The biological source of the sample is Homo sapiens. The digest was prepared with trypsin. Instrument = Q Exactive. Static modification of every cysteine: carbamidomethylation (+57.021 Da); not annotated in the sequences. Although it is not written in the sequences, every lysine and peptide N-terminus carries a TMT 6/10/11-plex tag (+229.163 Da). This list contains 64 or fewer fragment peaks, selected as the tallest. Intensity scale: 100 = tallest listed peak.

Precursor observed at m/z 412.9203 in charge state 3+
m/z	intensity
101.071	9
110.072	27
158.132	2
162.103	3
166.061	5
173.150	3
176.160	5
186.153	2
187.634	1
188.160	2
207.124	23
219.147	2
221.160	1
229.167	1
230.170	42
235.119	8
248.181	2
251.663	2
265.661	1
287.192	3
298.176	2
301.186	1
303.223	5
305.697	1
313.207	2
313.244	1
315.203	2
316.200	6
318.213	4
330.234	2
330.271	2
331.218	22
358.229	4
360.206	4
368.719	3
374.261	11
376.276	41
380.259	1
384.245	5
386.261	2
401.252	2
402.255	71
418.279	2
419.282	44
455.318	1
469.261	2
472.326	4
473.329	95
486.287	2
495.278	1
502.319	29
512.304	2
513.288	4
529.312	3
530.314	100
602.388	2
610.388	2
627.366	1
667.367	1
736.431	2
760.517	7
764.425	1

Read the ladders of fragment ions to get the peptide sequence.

The precursor's neutral mass is 1235.739 Da, given m/z 412.9203 and charge 3+.

y series (read from the C-terminus; start 19.018, water plus a proton):
y1 376.276: +357.258 = K(+229.16)
y2 473.329: +97.053 = P
y3 610.388: +137.059 = H
Between the last y ion and the whole peptide (MH+): 626.36 = an unassigned stretch

Starting from a proton (1.007), the b series reads from the N-terminus:
b1 331.218: +330.211 = T with the terminal +229.16
b2 402.255: +71.037 = A
b3 530.314: +128.059 = Q
b4 627.366: +97.052 = P
b5 764.425: +137.059 = H
How far from the last b ion to MH+ minus water? 454.31 = a gap that may be K(+229.16) + P (this step gives no order)

So the match is TAQPHPK, and its mass works out to 1235.739 Da.

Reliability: 0.99
Marked peaks:
- b3, 530.314
- y2, 473.329
- b2, 402.255
- cleaved tag, 230.170
- y1, 376.276
- a3, 502.319
- immonium H, 110.072
- internal PH-CO, 207.124
- b1, 331.218
- a2, 374.261
- immonium Q, 101.071
- internal PH, 235.119
- a1, 303.223
- b2-H2O, 384.245
- b3-NH3, 513.288
- a5, 736.431
- b3-H2O, 512.304
- y3, 610.388
- y2-H2O, 455.318
- b4, 627.366
- b5, 764.425
- y3++, 305.697